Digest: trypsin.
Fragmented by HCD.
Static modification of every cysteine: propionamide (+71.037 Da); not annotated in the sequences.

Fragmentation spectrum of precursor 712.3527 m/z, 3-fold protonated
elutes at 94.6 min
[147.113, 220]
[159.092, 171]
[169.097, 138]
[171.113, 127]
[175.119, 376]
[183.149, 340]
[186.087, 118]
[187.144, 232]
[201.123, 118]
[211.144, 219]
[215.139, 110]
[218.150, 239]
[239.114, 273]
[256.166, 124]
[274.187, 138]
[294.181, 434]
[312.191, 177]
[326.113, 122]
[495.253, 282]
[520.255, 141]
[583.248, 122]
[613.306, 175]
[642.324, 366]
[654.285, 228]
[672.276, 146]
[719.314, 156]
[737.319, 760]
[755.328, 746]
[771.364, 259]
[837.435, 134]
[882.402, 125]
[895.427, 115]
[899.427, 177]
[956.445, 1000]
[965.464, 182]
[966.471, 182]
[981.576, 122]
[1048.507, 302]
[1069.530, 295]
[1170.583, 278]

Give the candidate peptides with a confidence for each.
1. THTQDATPLTLGQEFGGYAK (secure)

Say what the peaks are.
[(147.113, "y1"), (218.150, "y2"), (495.253, "y5"), (642.324, "y6"), (771.364, "y7"), (899.427, "y8"), (956.445, "y9"), (1069.530, "y10"), (1170.583, "y11"), (239.114, "b2"), (583.248, "b5"), (654.285, "b6"), (755.328, "b7"), (965.464, "b9"), (201.123, "y2-17"), (882.402, "y8-17"), (737.319, "b7-18"), (1048.507, "b10-18"), (171.113, "internal-LG"), (183.149, "internal-PL-28"), (186.087, "internal-GQ"), (187.144, "internal-LT-28"), (211.144, "internal-PL"), (215.139, "internal-LT"), (294.181, "internal-TPL-18"), (312.191, "internal-TPL"), (966.471, "b9 isotope")]

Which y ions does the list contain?
y1, y2, y5, y6, y7, y8, y9, y10 and y11.